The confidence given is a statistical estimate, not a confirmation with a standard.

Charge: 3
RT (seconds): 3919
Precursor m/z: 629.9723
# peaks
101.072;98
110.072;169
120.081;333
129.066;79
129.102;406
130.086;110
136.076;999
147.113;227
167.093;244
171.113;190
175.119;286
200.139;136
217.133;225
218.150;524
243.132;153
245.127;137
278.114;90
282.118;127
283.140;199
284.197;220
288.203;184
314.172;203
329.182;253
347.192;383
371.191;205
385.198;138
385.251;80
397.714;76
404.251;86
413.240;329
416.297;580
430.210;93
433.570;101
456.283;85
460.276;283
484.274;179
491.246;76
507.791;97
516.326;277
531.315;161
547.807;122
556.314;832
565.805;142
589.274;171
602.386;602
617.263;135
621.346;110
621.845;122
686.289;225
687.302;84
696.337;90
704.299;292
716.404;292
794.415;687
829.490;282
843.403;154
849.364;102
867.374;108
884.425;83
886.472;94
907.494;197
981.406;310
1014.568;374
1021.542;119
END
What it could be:
  H(cam)SYTASYNIYDVNKR, moderate, 70%
Ions assigned: [(110.072, "Imm-H"), (136.076, "Imm-Y"), (167.093, "a1"), (175.119, "y1"), (282.118, "b2"), (397.714, "y6++"), (491.246, "int(IYDV)"), (516.326, "y4"), (589.274, "a5"), (617.263, "b5"), (686.289, "b6-H2O"), (704.299, "b6"), (794.415, "y6"), (849.364, "b7-H2O"), (867.374, "b7"), (907.494, "y7"), (981.406, "b8"), (1021.542, "y8")]

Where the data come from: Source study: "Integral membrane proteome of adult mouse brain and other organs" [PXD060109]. Species: Mus musculus. Proteolysis: trypsin.